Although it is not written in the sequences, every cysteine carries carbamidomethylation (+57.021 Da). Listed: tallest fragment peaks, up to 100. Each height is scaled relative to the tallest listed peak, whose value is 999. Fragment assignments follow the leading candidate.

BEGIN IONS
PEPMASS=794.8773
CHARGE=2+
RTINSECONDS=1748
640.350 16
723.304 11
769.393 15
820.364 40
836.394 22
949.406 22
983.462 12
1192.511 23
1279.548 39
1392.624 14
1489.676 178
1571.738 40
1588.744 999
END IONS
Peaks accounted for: 820.36 is y7, 949.41 is y8 +E, 1192.51 is y10 +GW, 1279.55 is y11 +S, 1392.62 is y12 +I, 1489.68 is y13 +P, 640.35 is b6, 769.39 is b7 +E, 1588.74 is prec
Best match: VPISGWEGDNMIDR - 0.90
Modifications: none
Chemical formula: C68H105N19O23S
Theoretical neutral mass: 1587.7351 Da
Error: +3.1 ppm
Matched intensity: 94%
Residues whose order the peaks leave open: G5-W6, G8-R14

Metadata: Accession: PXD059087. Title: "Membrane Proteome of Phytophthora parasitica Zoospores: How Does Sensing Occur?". Sampled organism(s): Phytophthora nicotianae. Sample details: material: zoospore flagella membrane fraction; time: zoospore stage; medium: V8 liquid medium, then 2% water agar for 7 days, zoospores released in water; extract: membrane-enriched (Mem-PER), SDS-PAGE gel band in-gel tryptic digest. The digest was prepared with trypsin. Mass spectrometer: timsTOF Pro.